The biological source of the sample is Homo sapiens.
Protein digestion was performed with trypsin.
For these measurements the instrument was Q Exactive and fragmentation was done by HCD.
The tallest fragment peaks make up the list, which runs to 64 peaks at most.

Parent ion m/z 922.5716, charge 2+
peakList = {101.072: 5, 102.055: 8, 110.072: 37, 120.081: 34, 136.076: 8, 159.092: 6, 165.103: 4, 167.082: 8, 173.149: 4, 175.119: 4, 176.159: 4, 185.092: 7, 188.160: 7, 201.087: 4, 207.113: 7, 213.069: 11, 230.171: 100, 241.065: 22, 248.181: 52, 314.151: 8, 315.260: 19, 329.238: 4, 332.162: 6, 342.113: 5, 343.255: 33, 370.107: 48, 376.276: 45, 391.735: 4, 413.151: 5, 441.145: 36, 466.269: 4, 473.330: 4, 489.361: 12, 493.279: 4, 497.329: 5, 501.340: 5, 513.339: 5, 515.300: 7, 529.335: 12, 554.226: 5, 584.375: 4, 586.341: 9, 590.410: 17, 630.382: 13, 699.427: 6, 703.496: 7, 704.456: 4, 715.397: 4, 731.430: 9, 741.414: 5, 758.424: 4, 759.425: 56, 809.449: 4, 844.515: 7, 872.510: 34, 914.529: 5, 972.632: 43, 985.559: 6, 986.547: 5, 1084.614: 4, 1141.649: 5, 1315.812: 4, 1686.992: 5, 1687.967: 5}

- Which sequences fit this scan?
  [+229.1629]-LWTEIPTAITIK[+229.1629]
Posterior probability: 99%

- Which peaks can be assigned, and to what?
  immonium E 102.06, immonium W 159.09, tag ion 230.17, a1 315.26, b1 343.26, y1 376.28, y2 489.36, a2 501.34, b2 529.34, y3 590.41, b3 630.38, y4 703.50, a4 731.43, b4-18 741.41, b4 759.43, a5 844.52, b5 872.51, y7 972.63, b8 1141.65, y10 1315.81

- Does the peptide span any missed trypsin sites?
  No site was missed.

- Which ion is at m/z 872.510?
  mz=872.510; ion=b5; description=the first 5 residues (LWTEI), charge 1+

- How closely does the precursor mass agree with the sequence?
  m/z (calc) = 922.5685; error = +3.3 ppm.

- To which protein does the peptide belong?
  Inositol 1,4,5-trisphosphate-gated calcium channel ITPR3 (ITPR3, Q14573), residues 802 to 813.